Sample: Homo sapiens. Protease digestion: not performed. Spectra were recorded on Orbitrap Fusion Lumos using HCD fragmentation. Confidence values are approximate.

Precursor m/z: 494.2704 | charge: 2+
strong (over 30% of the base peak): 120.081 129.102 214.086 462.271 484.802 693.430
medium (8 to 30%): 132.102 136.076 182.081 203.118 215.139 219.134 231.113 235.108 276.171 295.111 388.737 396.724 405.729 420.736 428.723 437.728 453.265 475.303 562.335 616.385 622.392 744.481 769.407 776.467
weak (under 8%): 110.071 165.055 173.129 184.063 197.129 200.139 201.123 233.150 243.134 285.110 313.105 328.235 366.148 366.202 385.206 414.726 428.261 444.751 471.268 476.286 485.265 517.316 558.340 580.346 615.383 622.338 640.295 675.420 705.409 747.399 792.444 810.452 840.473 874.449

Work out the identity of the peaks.
132.10 -> y(1); 219.13 -> y(2); 366.20 -> y(3); 622.39 -> y(5); 693.43 -> y(6); 420.74 -> y(7)++; 295.11 -> b(2); 366.15 -> b(3); 622.34 -> b(5); 769.41 -> b(6); 385.21 -> b(6)++; 428.72 -> b(7)++; 201.12 -> y(2)-H2O; 476.29 -> y(4)-H2O; 675.42 -> y(6)-H2O; 776.47 -> y(7)-CH4SO; 388.74 -> y(7)-CH4SO++; 231.11 -> b(2)-CH4SO; 558.34 -> b(5)-CH4SO; 705.41 -> b(6)-CH4SO; 792.44 -> b(7)-CH4SO; 462.27 -> precursor-CH4SO++; 485.27 -> precursor-H2O++; 328.24 -> internal AKK; 475.30 -> internal AKKF; 120.08 -> imm F

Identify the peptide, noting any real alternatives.
FM(ox)AKKFSL
Certainty: very strong, 99%